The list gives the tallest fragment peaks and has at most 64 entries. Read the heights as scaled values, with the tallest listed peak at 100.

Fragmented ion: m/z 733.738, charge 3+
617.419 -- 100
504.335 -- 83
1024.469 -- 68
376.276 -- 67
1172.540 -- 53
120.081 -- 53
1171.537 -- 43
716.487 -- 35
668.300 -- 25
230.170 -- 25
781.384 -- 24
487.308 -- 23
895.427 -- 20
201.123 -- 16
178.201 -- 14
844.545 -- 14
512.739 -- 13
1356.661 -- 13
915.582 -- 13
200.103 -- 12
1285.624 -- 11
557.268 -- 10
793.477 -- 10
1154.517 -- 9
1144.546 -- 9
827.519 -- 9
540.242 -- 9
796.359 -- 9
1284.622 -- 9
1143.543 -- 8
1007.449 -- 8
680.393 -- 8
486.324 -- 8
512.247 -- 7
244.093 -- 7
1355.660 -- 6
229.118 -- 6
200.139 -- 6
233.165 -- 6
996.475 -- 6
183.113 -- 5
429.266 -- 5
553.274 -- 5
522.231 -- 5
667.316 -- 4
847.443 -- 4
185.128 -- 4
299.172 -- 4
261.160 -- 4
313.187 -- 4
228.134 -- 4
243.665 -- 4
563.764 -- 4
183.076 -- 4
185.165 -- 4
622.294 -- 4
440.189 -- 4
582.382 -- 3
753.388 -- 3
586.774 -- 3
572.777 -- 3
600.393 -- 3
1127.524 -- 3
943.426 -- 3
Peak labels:
| m/z | ion |
|---|---|
| 376.276 | y1 +K(+229.16) |
| 504.335 | y2 +Q |
| 617.419 | y3 +L |
| 716.487 | y4 +V |
| 844.545 | y5 +Q |
| 915.582 | y6 +A |
| 229.118 | b2 +DL |
| 540.242 | b5 +SSH |
| 668.300 | b6 +Q |
| 781.384 | b7 +L |
| 895.427 | b8 +N |
| 1024.469 | b9 +E |
| 512.739 | b9^2+ |
| 1171.537 | b10 +F |
| 1284.622 | b11 +L |
| 1355.660 | b12 +A |
| 486.324 | y2-H2O |
| 487.308 | y2-NH3 |
| 600.393 | y3-NH3 |
| 827.519 | y5-NH3 |
| 522.231 | b5-H2O |
| 1007.449 | b9-NH3 |
| 1154.517 | b10-NH3 |
| 201.123 | a2 |
| 512.247 | a5 |
| 753.388 | a7 |
| 996.475 | a9 |
| 1143.543 | a10 |
| 185.128 | internal LA |
| 200.103 | internal AQ |
| 200.139 | internal LN-CO |
| 228.134 | internal LN |
| 233.165 | internal FL-CO |
| 244.093 | internal NE |
| 261.160 | internal FL |
| 299.172 | internal AQV |
| 313.187 | internal LAQ |
| 440.189 | internal SSHQ |
| 120.081 | imm F |
| 230.170 | tag ion |
| 1144.546 | a10 isotope |
| 1172.540 | b10 isotope |
| 1285.624 | b11 isotope |
Assignment: DLSSHQLNEFLAQVLQK(+229.16) (confident)
Modified residues: a TMT 6/10/11-plex tag on K17
Formula: C95[13C]4H160N25[15N]O30
Explained intensity: 87%
Bond coverage: 13 of 16
Taxon: Mus musculus
Neutral mass: 2198.192 Da
Order taken from the database: D1-L2, S3-H5

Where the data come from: organism=Mus musculus. Experimental condition: run type: fraction series; material: liver; genotype: Hlcs floxed; time: 24 h fasted; tmt mix: eGFP-injected control and iCre-injected Hlcs liver knockout; fraction: 10. Peptides were generated by digestion with trypsin. Instrument = Orbitrap Fusion Lumos; fragmentation = HCD.